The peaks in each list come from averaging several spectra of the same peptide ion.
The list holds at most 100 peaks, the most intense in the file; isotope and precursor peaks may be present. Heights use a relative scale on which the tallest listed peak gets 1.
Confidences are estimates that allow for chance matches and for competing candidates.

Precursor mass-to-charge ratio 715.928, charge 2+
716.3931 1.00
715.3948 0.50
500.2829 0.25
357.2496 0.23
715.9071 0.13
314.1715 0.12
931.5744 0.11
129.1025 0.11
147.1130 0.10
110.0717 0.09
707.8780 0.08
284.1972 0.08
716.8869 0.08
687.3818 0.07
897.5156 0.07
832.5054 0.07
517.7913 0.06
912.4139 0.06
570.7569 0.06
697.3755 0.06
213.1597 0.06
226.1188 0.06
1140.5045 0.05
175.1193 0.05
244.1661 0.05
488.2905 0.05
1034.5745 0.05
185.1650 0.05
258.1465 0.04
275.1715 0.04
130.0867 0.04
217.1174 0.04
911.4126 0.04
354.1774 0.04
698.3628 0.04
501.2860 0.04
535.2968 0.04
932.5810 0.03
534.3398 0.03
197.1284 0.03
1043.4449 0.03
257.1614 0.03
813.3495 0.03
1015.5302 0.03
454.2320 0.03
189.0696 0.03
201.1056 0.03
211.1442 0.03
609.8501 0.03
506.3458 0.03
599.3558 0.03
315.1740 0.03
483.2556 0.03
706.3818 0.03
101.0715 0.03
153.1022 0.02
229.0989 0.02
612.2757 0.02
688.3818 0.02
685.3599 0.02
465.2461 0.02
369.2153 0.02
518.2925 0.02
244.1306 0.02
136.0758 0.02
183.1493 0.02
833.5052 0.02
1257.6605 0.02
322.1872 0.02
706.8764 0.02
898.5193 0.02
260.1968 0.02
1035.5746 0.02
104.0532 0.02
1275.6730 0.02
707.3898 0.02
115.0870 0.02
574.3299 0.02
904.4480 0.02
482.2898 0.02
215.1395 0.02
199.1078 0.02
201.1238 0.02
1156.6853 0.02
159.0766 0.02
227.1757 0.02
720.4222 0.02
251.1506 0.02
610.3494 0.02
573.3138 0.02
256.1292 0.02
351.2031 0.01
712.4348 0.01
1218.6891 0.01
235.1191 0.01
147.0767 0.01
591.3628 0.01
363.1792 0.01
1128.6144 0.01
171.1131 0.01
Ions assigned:
147.11 → y1 +K
275.17 → y2 +Q
500.28 → y4 +PQ
599.36 → y5 +V
712.43 → y6 +I
897.52 → y8 +GQ
1034.57 → y9 +H
517.79 → y9²⁺
574.33 → y10²⁺ +L
1218.69 → y11 +A
609.85 → y11²⁺
213.16 → b2 +LV
284.20 → b3 +A
534.34 → b5 +LH
591.36 → b6 +G
832.51 → b8 +QI
931.57 → b9 +V
1156.69 → b11 +PQ
129.10 → y1-H2O
130.09 → y1-NH3
257.16 → y2-H2O
258.15 → y2-NH3
483.26 → y4-NH3
185.17 → a2
506.35 → a5
322.19 → ALH internal
354.18 → PQQ internal
101.07 → Imm-Q
110.07 → Imm-H
501.29 → y4 M+1
518.29 → y9²⁺ M+1
610.35 → y11²⁺ M+1
833.51 → b8 M+1
898.52 → y8 M+1
932.58 → b9 M+1
1035.57 → y9 M+1
Possible sequences:
  LVALHGQIVPQQK	99%
Mods: none; Formula: C65H111N19O17; Calculated mass: 1429.8405 Da; Matched intensity: 32%; Protein match: Nuclease SbcCD subunit C (sbcC, P13458); Location: 428-440

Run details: organism=Escherichia coli. How were the ions fragmented? By HCD.